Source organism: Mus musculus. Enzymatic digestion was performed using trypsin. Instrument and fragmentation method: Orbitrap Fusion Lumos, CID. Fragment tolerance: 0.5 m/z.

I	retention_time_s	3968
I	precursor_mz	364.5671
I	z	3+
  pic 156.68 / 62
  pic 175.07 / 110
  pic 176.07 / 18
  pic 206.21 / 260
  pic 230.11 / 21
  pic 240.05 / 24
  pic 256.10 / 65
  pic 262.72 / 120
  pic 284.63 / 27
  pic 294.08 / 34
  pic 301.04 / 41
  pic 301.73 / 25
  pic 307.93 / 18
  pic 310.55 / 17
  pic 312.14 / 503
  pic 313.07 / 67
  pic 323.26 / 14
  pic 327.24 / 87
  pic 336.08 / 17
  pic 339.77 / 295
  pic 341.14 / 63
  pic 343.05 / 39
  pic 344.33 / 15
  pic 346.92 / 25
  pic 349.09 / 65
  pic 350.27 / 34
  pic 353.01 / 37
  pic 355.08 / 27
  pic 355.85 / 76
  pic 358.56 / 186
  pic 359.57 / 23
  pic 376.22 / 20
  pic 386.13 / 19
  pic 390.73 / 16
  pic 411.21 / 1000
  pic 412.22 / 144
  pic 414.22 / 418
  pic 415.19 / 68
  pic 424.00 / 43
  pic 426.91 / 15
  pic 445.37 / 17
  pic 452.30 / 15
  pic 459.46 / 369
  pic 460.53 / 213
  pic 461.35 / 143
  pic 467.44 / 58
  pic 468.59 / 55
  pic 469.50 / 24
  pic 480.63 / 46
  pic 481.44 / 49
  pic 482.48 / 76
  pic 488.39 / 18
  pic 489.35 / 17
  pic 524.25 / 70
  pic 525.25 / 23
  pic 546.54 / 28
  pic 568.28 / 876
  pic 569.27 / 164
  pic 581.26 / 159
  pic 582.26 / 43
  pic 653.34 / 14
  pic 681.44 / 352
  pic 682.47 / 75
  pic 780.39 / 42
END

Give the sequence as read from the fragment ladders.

Precursor (3+) at m/z 364.5671: neutral mass 1090.679 Da.

The y series goes from the C-terminus, and its starting value is water plus a proton (19.018):
y1 175.07: +156.05 = R
y2 312.14: +137.07 = H
y3 411.21: +99.07 = V
y4 524.25: +113.04 = L/I
y5 581.26: +57.01 = G
Taking the last y ion from MH+ leaves 510.43 = a stretch that the mass alone does not identify

The b series goes from the N-terminus, and its starting value is a proton (1.007):
b2 414.22: +413.21 = a gap (could be A + L/I, or P + S, after taking off the terminal +229.16, in either order)
b4 568.28: +154.06 = a gap (could be G + P, in either order)
b5 681.44: +113.16 = L/I
b6 780.39: +98.95 = V
Difference between MH+ less water and the last b ion: 293.29 = a gap (could be H + R, in either order)

Given the precursor mass, the b ion at 414.22 and the y ion at 581.26 break bonds that are 97.21 apart: P

Together the steps give [413.21]PGLVHR, with each open stretch written as its mass. I and L are not distinguished.

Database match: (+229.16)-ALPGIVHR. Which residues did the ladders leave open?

413.21: (+229.16)-AL, 413.284 by calculation
Peptide mass: 1090.681 Da (calculated).

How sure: 99%
Peaks accounted for: 175.07: y1; 312.14: y2; 411.21: y3; 206.21: y3^2; 524.25: y4; 262.72: y4^2; 581.26: y5; 339.77: y6^2; 414.22: b2; 568.28: b4; 284.63: b4^2; 681.44: b5; 341.14: b5^2; 780.39: b6; 459.46: b7^2; 294.08: y2-H2O; 358.56: parent-H2O^3; 412.22: y3 M+1; 415.19: b2 M+1; 525.25: y4 M+1; 569.27: b4 M+1; 582.26: y5 M+1; 682.47: b5 M+1